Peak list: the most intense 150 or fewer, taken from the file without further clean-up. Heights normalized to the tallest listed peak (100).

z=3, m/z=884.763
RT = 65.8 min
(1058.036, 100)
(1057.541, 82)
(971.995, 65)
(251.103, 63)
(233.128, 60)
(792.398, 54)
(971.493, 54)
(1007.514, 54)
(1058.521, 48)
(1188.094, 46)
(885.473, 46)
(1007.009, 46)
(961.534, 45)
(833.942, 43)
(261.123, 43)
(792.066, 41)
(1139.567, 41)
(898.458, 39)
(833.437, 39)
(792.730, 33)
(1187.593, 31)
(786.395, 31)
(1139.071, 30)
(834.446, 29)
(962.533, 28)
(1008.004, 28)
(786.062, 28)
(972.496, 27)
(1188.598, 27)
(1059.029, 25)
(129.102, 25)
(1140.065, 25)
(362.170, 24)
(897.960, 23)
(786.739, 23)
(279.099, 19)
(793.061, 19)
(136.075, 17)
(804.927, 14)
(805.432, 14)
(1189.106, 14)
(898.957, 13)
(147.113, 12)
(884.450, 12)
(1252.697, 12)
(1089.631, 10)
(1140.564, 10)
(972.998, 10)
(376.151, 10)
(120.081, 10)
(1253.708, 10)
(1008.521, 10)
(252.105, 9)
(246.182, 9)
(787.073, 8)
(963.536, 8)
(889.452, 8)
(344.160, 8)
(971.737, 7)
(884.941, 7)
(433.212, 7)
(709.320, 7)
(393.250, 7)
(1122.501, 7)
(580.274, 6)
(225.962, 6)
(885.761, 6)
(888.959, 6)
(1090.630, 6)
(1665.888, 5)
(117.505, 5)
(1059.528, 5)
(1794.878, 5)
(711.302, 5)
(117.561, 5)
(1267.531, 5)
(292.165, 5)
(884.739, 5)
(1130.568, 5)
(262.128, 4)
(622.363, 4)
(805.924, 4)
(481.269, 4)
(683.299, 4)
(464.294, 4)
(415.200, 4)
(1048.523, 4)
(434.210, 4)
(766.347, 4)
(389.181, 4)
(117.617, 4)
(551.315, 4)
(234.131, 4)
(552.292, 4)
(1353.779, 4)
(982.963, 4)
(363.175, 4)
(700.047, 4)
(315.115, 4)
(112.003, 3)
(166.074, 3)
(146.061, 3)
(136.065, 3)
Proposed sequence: DYPYTAFEGPC[Carbamidomethyl]VYKPELASAFVK
Match confidence: confident
Calculated monoisotopic mass: 2651.2618 Da | Bond coverage: 17 of 22 | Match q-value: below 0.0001 | Order taken from the database: D1-Y2, P10-V12, P15-L17
Fragment ions:
120.081,immonium F
129.102,y1-H2O
136.075,immonium Y
147.113,y1
233.128,internal-YP-CO
234.131,internal-YP-CO+i
246.182,y2
251.103,a2
252.105,a2+i
261.123,internal-YP
262.128,internal-YP+i
279.099,b2
292.165,internal-YK
315.115,internal-GPC[Carbamidomethyl]
344.160,internal-PYT-H2O
362.170,internal-PYT
363.175,internal-PYT+i
376.151,b3
393.250,y3
433.212,internal-PYTA
464.294,y4
481.269,y9²⁺
551.315,y5
580.274,internal-PYTAF
622.363,y6
709.320,internal-PYTAFE
711.302,b6
792.066,y21³⁺
792.398,y21³⁺+i
792.730,y21³⁺+2i
793.061,y21³⁺+3i
804.927,y14²⁺
805.432,y14²⁺+i
833.437,y15²⁺
833.942,y15²⁺+i
834.446,y15²⁺+2i
888.959,y16-H2O²⁺
889.452,y16-NH3²⁺
897.960,y16²⁺
898.458,y16²⁺+i
898.957,y16²⁺+2i
961.534,y9
962.533,y9+i
963.536,y9+2i
971.493,y17²⁺
971.995,y17²⁺+i
972.496,y17²⁺+2i
972.998,y17²⁺+3i
1007.009,y18²⁺
1007.514,y18²⁺+i
1048.523,y19-H2O²⁺
1057.541,y19²⁺
1058.036,y19²⁺+i
1089.631,y10
1090.630,y10+i
1130.568,y20-NH3²⁺
1139.071,y20²⁺
1139.567,y20²⁺+i
1140.065,y20²⁺+2i
1140.564,y20²⁺+3i
1187.593,y21²⁺
1188.094,y21²⁺+i
1188.598,y21²⁺+2i
1189.106,y21²⁺+3i
1252.697,y11
1253.708,y11+i
1665.888,y15

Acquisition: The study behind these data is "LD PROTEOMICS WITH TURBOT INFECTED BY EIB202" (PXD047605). Sample source (organism): Scophthalmus maximus. Experimental condition: material: liver lipid droplets; time: 48 hours post-injection; treatment: PBS injection (control). Proteins were proteolysed with trypsin. How were the spectra acquired? On Q Exactive HF, using HCD.